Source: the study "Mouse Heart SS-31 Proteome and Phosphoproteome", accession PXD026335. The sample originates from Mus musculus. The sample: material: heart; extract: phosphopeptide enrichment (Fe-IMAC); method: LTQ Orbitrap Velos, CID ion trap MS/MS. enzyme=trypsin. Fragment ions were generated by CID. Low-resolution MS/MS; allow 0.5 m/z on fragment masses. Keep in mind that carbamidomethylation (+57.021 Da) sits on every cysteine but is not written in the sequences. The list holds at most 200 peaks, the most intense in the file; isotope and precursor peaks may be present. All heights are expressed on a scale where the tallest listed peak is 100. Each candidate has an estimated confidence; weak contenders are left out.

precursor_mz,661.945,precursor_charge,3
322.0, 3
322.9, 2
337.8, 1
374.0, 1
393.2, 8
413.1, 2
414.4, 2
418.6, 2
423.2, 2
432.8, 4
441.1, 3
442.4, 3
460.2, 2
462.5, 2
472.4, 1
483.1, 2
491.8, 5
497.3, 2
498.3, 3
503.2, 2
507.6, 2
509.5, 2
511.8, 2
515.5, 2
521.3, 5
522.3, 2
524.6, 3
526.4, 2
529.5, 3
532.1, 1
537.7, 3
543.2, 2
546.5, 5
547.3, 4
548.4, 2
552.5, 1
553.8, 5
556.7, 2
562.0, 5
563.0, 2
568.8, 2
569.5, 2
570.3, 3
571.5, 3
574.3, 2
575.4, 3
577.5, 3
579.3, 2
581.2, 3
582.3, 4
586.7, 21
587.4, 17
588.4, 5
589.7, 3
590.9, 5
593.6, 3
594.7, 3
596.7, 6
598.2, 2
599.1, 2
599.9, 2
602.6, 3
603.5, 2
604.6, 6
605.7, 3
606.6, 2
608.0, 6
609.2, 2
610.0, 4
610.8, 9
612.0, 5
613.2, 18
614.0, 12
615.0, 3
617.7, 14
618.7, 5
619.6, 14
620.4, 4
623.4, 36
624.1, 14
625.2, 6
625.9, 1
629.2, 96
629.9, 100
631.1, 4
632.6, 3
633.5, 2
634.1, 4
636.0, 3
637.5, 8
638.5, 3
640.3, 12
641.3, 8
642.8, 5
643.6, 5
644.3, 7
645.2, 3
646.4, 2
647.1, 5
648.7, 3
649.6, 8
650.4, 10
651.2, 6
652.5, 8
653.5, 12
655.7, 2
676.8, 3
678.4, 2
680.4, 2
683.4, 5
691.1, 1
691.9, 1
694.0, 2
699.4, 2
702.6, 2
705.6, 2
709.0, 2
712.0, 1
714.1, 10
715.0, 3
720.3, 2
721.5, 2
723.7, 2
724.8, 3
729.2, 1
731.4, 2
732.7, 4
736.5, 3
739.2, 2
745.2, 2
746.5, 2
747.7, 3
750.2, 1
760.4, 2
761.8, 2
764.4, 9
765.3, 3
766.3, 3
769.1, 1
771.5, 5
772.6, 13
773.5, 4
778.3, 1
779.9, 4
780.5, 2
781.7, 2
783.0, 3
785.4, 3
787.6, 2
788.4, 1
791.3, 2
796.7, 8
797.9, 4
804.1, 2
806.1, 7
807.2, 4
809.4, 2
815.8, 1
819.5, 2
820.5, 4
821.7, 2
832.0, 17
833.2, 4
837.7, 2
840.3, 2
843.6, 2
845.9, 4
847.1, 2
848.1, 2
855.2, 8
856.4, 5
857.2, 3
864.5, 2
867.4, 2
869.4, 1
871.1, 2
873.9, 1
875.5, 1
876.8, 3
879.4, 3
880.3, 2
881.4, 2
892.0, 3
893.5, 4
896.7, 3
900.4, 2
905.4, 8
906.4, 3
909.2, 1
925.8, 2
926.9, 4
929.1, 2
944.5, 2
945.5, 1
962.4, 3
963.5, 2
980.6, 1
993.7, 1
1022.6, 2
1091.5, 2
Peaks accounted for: 393.2 -> y3 +AFR | 521.3 -> y4 +Q | 649.6 -> y5 +Q | 764.4 -> y6 +D | 772.6 -> y12++ | 962.4 -> b8 | 1091.5 -> b9 +E | 610.8 -> b10++ +E | 832.0 -> b14++ | 629.2 -> parent-H3PO4+++ | 522.3 -> y4 13C | 765.3 -> y6 13C | 963.5 -> b8 13C
Proposed peptide: [Gln->pyro-Glu]-QESLKS[Phospho]PEEEDQQAFR
Match probability: 85%
Also possible: none of these (15%)
Modified residues: cyclisation to pyroglutamate on the N-terminus and phosphorylation on S6
Elemental formula: C80H123N22O35P
Precursor neutral mass: 1982.813 Da
Order not shown by the fragments: Q1-L4, K5-E8, F15-R16